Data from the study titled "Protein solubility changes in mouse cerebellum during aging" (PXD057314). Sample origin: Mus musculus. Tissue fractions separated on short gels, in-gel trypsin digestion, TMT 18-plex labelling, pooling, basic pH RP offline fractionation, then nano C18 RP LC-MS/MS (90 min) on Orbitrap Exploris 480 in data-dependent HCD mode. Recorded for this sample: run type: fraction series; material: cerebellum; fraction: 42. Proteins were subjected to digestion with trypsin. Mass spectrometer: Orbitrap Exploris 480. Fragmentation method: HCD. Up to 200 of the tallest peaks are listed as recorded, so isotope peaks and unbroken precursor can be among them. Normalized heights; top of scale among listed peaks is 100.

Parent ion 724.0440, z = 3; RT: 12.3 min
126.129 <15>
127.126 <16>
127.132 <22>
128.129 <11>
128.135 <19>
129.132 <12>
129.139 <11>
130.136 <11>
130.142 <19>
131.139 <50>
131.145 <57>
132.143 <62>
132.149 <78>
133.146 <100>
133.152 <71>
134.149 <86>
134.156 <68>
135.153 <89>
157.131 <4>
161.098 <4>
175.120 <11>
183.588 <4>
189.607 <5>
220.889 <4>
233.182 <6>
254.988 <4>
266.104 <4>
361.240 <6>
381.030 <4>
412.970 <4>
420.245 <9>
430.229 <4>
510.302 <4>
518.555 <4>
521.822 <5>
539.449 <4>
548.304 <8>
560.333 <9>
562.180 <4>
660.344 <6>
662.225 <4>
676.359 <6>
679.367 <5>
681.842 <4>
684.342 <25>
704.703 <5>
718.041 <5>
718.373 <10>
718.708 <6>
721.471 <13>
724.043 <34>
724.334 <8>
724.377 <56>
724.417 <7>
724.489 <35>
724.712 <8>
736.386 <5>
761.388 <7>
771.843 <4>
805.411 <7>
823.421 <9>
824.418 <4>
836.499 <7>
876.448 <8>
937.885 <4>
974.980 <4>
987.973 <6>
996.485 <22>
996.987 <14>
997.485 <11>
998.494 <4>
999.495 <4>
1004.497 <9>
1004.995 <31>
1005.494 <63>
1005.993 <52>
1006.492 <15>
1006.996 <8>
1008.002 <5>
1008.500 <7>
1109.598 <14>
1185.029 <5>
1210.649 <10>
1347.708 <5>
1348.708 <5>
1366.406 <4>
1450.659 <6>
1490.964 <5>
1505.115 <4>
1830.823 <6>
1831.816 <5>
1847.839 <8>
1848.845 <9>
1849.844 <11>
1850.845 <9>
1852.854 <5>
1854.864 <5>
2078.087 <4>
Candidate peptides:
1. [TMTpro]-DQTSSHTSADDK[TMTpro]NR, very strong, 99%
Molecular formula: C75[13C]14H146N24[15N]4O34 | Error: +8.9 ppm | Share of listed intensity explained: 66% | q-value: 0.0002 | Order not shown by the fragments: S8-D10, K12-N13
Peak assignments: reporter ion 126.129, reporter ion 127.126, reporter ion 127.132, reporter ion 128.129, reporter ion 128.135, reporter ion 129.132, reporter ion 129.139, reporter ion 130.136, reporter ion 130.142, reporter ion 131.139, reporter ion 131.145, reporter ion 132.143, reporter ion 132.149, reporter ion 133.146, reporter ion 133.152, reporter ion 134.149, reporter ion 134.156, reporter ion 135.153, y1 175.120, y3^2 361.240, b1 420.245, b2 548.304, p-H2O^3 718.041, p-NH3^3 718.373, p-NH3^3 M+1 718.708, y3 721.471, p^3 724.043, p^3 M+1 724.377, p^3 M+2 724.712, b4 736.386, y11^2 761.388, b5-H2O 805.411, b5 823.421, b5 M+1 824.418, y4 836.499, y7 1109.598, y8 1210.649, y9 1347.708, y9 M+1 1348.708